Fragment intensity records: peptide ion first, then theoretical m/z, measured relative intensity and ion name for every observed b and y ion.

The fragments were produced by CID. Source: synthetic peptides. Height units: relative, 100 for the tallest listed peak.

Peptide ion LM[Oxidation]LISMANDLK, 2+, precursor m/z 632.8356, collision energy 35
260.197 1 y2
261.127 29 b2
280.656 1 y5²⁺
346.176 1 y6²⁺
374.211 3 b3
375.224 1 y3
389.692 1 y7²⁺
446.234 1 y8²⁺
487.295 1 b4
489.267 1 y4
502.776 12 y9²⁺
560.304 1 y5
574.327 1 b5
576.294 1 y10²⁺
776.404 1 b7
778.376 1 y7
890.447 1 b8
1004.544 100 y9
1005.474 48 b9
1118.558 9 b10

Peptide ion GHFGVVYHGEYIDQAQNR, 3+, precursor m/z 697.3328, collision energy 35
195.088 1 b2
200.092 1 b4²⁺
209.114 1 y3²⁺
289.162 1 y2
308.662 1 y5²⁺
342.156 7 b3
366.175 1 y6²⁺
399.178 1 b4
417.220 3 y3
422.717 1 y7²⁺
449.222 4 b8²⁺
477.733 2 b9²⁺
488.258 5 y4
498.246 3 b5
504.249 1 y8²⁺
542.254 10 b10²⁺
597.281 4 y10²⁺
597.314 4 b6
616.316 13 y5
623.786 8 b11²⁺
665.810 10 y11²⁺
680.328 16 b12²⁺
731.343 19 y6
737.841 11 b13²⁺
747.342 3 y12²⁺
760.378 5 b7
801.870 6 b14²⁺
844.427 9 y7
846.410 5 y14²⁺
897.437 2 b8
901.418 3 b16²⁺
948.455 100 y16²⁺
954.458 1 b9
958.440 2 b17²⁺
1007.490 7 y8
1016.985 1 y17²⁺
1083.501 1 b10
1136.533 2 y9
1193.555 10 y10
1246.564 1 b11
1330.613 2 y11
1359.648 1 b12
1474.675 1 b13
1493.677 1 y12
1592.745 1 y13
1602.734 1 b14
1673.771 1 b15

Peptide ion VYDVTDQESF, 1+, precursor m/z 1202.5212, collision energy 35
378.166 5 b3
382.161 1 y3
477.234 4 b4
510.219 7 y4
578.282 5 b5
625.246 6 y5
693.309 15 b6
726.294 21 y6
821.368 35 b7
825.362 10 y7
940.389 10 y8
950.410 100 b8
1037.442 63 b9
1103.453 2 y9

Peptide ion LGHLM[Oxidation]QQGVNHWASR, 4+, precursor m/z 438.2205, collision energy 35
167.098 1 y3²⁺
171.113 1 b2
175.119 2 y1
211.132 1 b4²⁺
219.447 1 y5³⁺
260.137 4 y4²⁺
262.151 2 y2
284.649 4 b5²⁺
290.484 1 y7³⁺
308.172 6 b3
309.491 1 y8³⁺
328.667 4 y5²⁺
333.188 17 y3
348.679 10 b6²⁺
352.177 2 y9³⁺
385.688 11 y6²⁺
394.864 6 y10³⁺
411.205 10 b11³⁺
412.708 38 b7²⁺
421.256 7 b4
443.875 1 y11³⁺
463.733 100 y8²⁺
473.231 3 b12³⁺
481.570 5 y12³⁺
490.753 2 b9²⁺
496.910 1 b13³⁺
519.267 44 y4
527.256 1 y13³⁺
527.763 14 y9²⁺
546.264 18 y14³⁺
568.291 7 b5
591.792 5 y10²⁺
616.304 7 b11²⁺
656.326 2 y5
665.309 1 y11²⁺
696.350 4 b6
721.852 1 y12²⁺
744.862 1 b13²⁺
770.369 1 y6
824.408 1 b7
881.430 1 b8
926.459 1 y8
1094.541 1 b10

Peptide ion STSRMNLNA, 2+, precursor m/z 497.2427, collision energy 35
189.087 8 b2
204.098 33 y2
276.119 1 b3
282.134 1 b5²⁺
317.182 10 y3
339.155 1 b6²⁺
395.697 9 b7²⁺
403.203 2 y7²⁺
431.225 8 y4
432.220 15 b4
452.719 100 b8²⁺
453.727 74 y8²⁺
562.265 4 y5
563.261 10 b5
677.304 23 b6
718.366 3 y6
790.388 86 b7
805.398 24 y7
904.431 1 b8
906.446 2 y8

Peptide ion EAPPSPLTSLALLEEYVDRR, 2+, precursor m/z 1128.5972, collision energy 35
331.220 11 y2
395.193 1 b4
446.247 1 y3
482.225 1 b5
545.315 1 y4
579.277 1 b6
632.338 1 y10²⁺
688.880 1 y11²⁺
692.361 2 b7
708.379 6 y5
732.396 3 y12²⁺
793.409 5 b8
837.421 8 y6
839.462 2 y14²⁺
880.441 2 b9
887.989 10 y15²⁺
931.505 6 y16²⁺
966.464 3 y7
980.031 4 y17²⁺
993.525 8 b10
1041.541 3 b19²⁺
1064.562 100 b11
1079.548 4 y8
1177.646 5 b12
1192.632 2 y9
1263.669 2 y10
1290.730 5 b13
1376.753 1 y11
1419.773 3 b14
1463.785 2 y12
1548.816 3 b15
1564.833 1 y13
1677.917 1 y14
1711.879 1 b16
1774.970 1 y15
1810.947 1 b17
1862.002 1 y16
1925.974 4 b18
1959.055 1 y17

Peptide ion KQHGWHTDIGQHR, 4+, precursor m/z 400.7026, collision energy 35
129.084 5 b2²⁺
132.078 1 b3³⁺
147.417 1 y3³⁺
156.593 1 y2²⁺
175.119 5 y1
197.614 1 b3²⁺
204.119 1 y5³⁺
213.112 1 b5³⁺
220.622 2 y3²⁺
226.124 1 b4²⁺
242.461 1 y6³⁺
249.133 8 y4²⁺
257.161 1 b2
276.144 1 y7³⁺
305.675 100 y5²⁺
312.178 14 y2
319.164 4 b5²⁺
321.830 9 y8³⁺
330.823 4 b8³⁺
363.188 3 y6²⁺
368.518 1 b9³⁺
383.856 2 y9³⁺
387.693 25 b6²⁺
394.220 7 b3
402.864 1 y10³⁺
413.712 8 y7²⁺
430.211 2 b11³⁺
438.217 1 b7²⁺
440.236 7 y3
448.550 19 y11³⁺
451.241 1 b4
475.897 5 b12³⁺
482.241 7 y8²⁺
491.236 6 y12³⁺
495.731 88 b8²⁺
497.258 20 y4
552.273 6 b9²⁺
575.281 1 y9²⁺
580.783 8 b10²⁺
603.792 2 y10²⁺
610.342 3 y5
637.320 2 b5
644.813 3 b11²⁺
672.321 1 y11²⁺
713.342 1 b12²⁺
725.369 1 y6
736.351 1 y12²⁺
774.379 1 b6
826.417 1 y7

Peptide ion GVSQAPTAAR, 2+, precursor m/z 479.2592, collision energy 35
157.097 4 b2
175.119 2 y1
244.129 4 b3
246.156 4 y2
258.150 1 y5²⁺
317.193 2 y3
357.698 6 y7²⁺
372.188 8 b4
401.214 97 y8²⁺
418.241 1 y4
443.225 54 b5
450.749 2 y9²⁺
515.294 100 y5
540.278 1 b6
586.331 44 y6
641.325 2 b7
712.362 3 b8
714.389 8 y7
783.400 4 b9
801.421 17 y8

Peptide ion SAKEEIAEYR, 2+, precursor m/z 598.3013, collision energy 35
175.119 1 y1
287.171 6 b3
326.177 1 y5²⁺
338.182 48 y2
365.193 1 b7²⁺
416.214 20 b4
455.219 1 y7²⁺
467.225 12 y3
519.267 100 y8²⁺
538.262 40 y4
545.257 12 b5
554.785 10 y9²⁺
651.346 31 y5
658.341 13 b6
729.378 6 b7
780.389 58 y6
858.420 20 b8
909.431 75 y7
1021.484 2 b9
1037.526 6 y8
1108.563 1 y9

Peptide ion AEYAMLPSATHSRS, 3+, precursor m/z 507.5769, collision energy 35
175.095 1 y3²⁺
201.087 17 b2
262.151 1 y2
294.148 1 y5²⁺
349.183 1 y3
364.150 8 b3
373.183 1 y7²⁺
421.709 22 y8²⁺
435.187 9 b4
478.251 23 y9²⁺
486.242 3 y4
543.772 26 y10²⁺
566.228 4 b5
579.290 29 y11²⁺
587.290 1 y5
630.290 1 b12²⁺
658.327 3 y6
660.822 100 y12²⁺
679.312 3 b6
708.340 2 b13²⁺
725.343 4 y13²⁺
745.359 1 y7
776.365 1 b7
842.411 3 y8
863.397 1 b8
934.434 1 b9
955.496 1 y9
1035.482 1 b10
1086.536 1 y10

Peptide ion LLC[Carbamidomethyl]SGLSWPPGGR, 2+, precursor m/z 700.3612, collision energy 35
232.140 1 y2
289.162 4 y3
335.177 2 y6²⁺
386.215 12 y4
387.206 7 b3
435.235 2 y8²⁺
474.238 6 b4
483.267 100 y5
507.262 8 y10²⁺
531.260 4 b5
587.277 41 y11²⁺
644.344 79 b6
669.347 45 y6
731.376 5 b7
756.379 21 y7
869.463 6 y8
917.455 51 b8
926.484 15 y9
1013.516 9 y10
1014.508 10 b9
1111.560 8 b10
1168.582 2 b11
1173.547 8 y11
1225.603 4 b12
1286.631 2 y12

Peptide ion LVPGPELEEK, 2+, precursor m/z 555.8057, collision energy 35
213.160 3 b2
276.155 1 y2
310.213 1 b3
367.234 1 b4
401.203 1 y7²⁺
405.198 1 y3
449.729 100 y8²⁺
464.287 1 b5
499.264 1 y9²⁺
518.282 1 y4
593.329 1 b6
647.325 1 y5
706.413 1 b7
744.377 1 y6
801.399 1 y7
835.456 1 b8
898.452 14 y8
964.499 1 b9
997.520 1 y9

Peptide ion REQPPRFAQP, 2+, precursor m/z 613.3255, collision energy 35
244.129 3 y2
286.151 14 b2
309.672 1 y5²⁺
358.198 6 y6²⁺
382.712 15 b6²⁺
414.210 27 b3
456.246 5 b7²⁺
462.235 4 y4
491.764 12 b8²⁺
511.262 10 b4
555.794 100 b9²⁺
715.389 1 y6
764.416 3 b6
812.441 40 y7
911.485 1 b7
940.500 10 y8
982.522 3 b8
1069.542 8 y9
1110.580 1 b9